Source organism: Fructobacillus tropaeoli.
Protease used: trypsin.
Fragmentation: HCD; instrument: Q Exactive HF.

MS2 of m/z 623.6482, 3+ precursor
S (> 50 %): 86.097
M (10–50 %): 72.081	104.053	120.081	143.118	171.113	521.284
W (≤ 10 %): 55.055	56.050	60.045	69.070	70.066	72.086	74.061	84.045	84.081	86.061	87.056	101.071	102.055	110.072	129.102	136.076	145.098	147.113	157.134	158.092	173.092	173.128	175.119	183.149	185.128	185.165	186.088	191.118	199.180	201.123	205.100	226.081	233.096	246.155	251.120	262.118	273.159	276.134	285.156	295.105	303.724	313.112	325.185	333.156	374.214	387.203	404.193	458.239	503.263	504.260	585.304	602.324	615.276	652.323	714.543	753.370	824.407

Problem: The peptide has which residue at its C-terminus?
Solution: Arginine (R)

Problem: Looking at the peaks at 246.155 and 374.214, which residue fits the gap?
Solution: They sit 128.059 apart, and that matches glutamine (Q) (residue mass 128.059).

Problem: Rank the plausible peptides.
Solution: VAFNAVENSIATMFQAR, probability 0.99

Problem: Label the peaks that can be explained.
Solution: immonium S (60.045); immonium V (72.081); immonium T (74.061); immonium E-H2O (84.045); immonium L/I (86.097); immonium N (87.056); immonium Q (101.071); immonium E (102.055); immonium M (104.053); immonium F (120.081); a_2 (143.118); AT-CO internal (145.098); IA-CO internal (157.134); y_1-NH3 (158.092); b_2 (171.113); AT internal (173.092); SI-CO internal (173.128); y_1 (175.119); IA internal (185.128); NA internal (186.088); SI internal (201.123); TM-CO internal (205.100); TM internal (233.096); y_2 (246.155); FN internal (262.118); FQ internal (276.134); NAV internal (285.156); AFN internal (333.156); y_3 (374.214); y_7-NH3^2 (404.193); b_5 (503.263); y_4-NH3 (504.260); y_4 (521.284); b_6-NH3 (585.304); b_6 (602.324); y_5 (652.323); y_6 (753.370); y_7 (824.407)

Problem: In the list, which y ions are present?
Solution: y1, y2, y3, y4, y5, y6 and y7.

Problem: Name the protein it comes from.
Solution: 2-dehydropantoate 2-reductase (FTRO_0070590, A0A3F3H0X3), residues 190 to 206.

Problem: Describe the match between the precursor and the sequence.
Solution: With a calculated m/z of 623.6490, the error comes to -1.2 ppm.